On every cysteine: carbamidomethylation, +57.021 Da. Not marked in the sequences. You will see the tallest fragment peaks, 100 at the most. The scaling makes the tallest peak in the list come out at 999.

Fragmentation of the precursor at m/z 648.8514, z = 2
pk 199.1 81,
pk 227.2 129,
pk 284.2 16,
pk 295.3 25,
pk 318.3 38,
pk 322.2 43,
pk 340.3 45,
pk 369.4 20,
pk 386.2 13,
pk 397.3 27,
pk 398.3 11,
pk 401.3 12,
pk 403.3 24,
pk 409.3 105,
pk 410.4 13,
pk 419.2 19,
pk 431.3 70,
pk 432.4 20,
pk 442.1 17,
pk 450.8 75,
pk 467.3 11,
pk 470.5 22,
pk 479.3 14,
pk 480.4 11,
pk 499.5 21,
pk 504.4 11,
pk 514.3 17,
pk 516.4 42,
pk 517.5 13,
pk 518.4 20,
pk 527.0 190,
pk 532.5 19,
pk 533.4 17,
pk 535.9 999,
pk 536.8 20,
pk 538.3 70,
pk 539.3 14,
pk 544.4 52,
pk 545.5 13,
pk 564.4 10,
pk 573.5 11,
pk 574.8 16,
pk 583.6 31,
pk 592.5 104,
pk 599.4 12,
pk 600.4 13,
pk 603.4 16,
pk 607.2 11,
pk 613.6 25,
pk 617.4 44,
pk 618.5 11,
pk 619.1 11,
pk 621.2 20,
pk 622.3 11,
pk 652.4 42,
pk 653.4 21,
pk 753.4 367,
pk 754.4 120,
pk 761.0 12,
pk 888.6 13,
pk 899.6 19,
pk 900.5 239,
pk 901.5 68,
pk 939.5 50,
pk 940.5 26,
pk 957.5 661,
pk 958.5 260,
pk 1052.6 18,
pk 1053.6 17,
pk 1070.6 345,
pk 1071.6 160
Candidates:
1. ILIGFTNESFR - secure, 99%
Elemental formula: C60H93N15O17
Precursor error: +0.7 ppm
Cleavages seen: 9 of 10
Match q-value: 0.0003
Protein match: Pts system, lichenan-specific IIa component (licA, Q602A8)
Residues: 33-43
Protein's organism: Mesomycoplasma hyopneumoniae
Measured neutral mass: 1295.688 Da
Order taken from the database: F10-R11
Interpreted peaks:
- y9²⁺, 535.9
- y8, 957.5
- y6, 753.4
- y9, 1070.6
- y7, 900.5
- y9-H2O²⁺, 527.0
- y9 isotope, 1071.6
- b2, 227.2
- y6 isotope, 754.4
- y3, 409.3
- y10²⁺, 592.5
- a2, 199.1
- y7²⁺, 450.8
- y4, 538.3
- y7 isotope, 901.5
- b5, 544.4
- y8-H2O, 939.5
- b3, 340.3
- a6, 617.4
- y2, 322.2
- y5, 652.4
- a5, 516.4
- b4, 397.3
- y5 isotope, 653.4
- a4, 369.4
- y4 isotope, 539.3
- b5 isotope, 545.5
- y3 isotope, 410.4

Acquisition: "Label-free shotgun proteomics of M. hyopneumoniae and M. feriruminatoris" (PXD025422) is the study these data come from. Species in the dataset: Mesomycoplasma hyopneumoniae 232 and Mycoplasma feriruminatoris. Sample conditions: strain: 232; material: cells; medium: Hayflick medium without glucose with 0.5% sodium pyruvate; time: 48 h growth. Proteins were digested with trypsin. Instrument: LTQ Orbitrap Velos, CID. The fragment scans are low resolution (about ±0.5 m/z).